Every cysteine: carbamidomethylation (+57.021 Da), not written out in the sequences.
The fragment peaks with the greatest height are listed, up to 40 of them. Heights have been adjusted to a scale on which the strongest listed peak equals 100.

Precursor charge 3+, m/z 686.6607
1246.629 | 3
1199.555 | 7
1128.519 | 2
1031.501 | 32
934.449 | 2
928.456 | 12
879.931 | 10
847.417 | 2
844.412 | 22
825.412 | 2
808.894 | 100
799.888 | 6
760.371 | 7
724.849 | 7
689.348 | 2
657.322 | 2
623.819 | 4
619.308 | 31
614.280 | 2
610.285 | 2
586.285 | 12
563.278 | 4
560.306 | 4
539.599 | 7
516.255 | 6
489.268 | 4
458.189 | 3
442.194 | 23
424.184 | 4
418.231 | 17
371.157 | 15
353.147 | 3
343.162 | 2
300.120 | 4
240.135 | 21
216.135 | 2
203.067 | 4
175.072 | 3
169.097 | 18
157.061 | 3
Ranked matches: {"SDPAAPASDSKPSSAEAAPSSK": "very strong, 99%"}
PTMs: none
Formula: C84H136N24O36
Mass error: +2.6 ppm
Bonds covered: 13 of 21
From protein: Brain abundant, membrane attached signal protein 1 (LOC113833947, A0A8C2LTY0)
Protein positions: 161-182
Species: Cricetulus griseus
Measured neutral mass: 2056.960 Da
Stretches of unproven order: S1-D2, P6-A7, S8-D9, S10-K11, S14-A15, P19-K22
Peaks accounted for: 418.23 (y(4)) | 489.27 (y(5)) | 560.31 (y(6)) | 689.35 (y(7)) | 847.42 (y(9)) | 934.45 (y(10)) | 1031.50 (y(11)) | 516.26 (y(11)++) | 1246.63 (y(13)) | 623.82 (y(13)++) | 724.85 (y(15)++) | 808.89 (y(17)++) | 844.41 (y(18)++) | 879.93 (y(19)++) | 928.46 (y(20)++) | 619.31 (y(20)+++) | 203.07 (b(2)) | 300.12 (b(3)) | 371.16 (b(4)) | 442.19 (b(5)) | 610.29 (b(7)) | 216.14 (y(2)-H2O) | 799.89 (y(17)-H2O++) | 353.15 (b(4)-H2O) | 424.18 (b(5)-H2O) | 175.07 (a(2)) | 343.16 (a(4)) | 169.10 (int(PA)) | 240.14 (int(PAA)) | 458.19 (int(PASDS)) | 586.29 (int(PASDSK))

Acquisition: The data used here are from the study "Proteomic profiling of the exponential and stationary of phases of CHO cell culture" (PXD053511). The sample comes from Cricetulus griseus. Sample details: strain: CHO-K1GS (non-antibody producing); material: cell pellet; medium: CD FortiCHO with 4 mM L-glutamine; treatment: cycloheximide before harvest; dose: 100 µg/ml for 5 min; time: 96 h (exponential phase). Digestion protease: trypsin. MS instrument: Orbitrap Eclipse | fragmentation: HCD.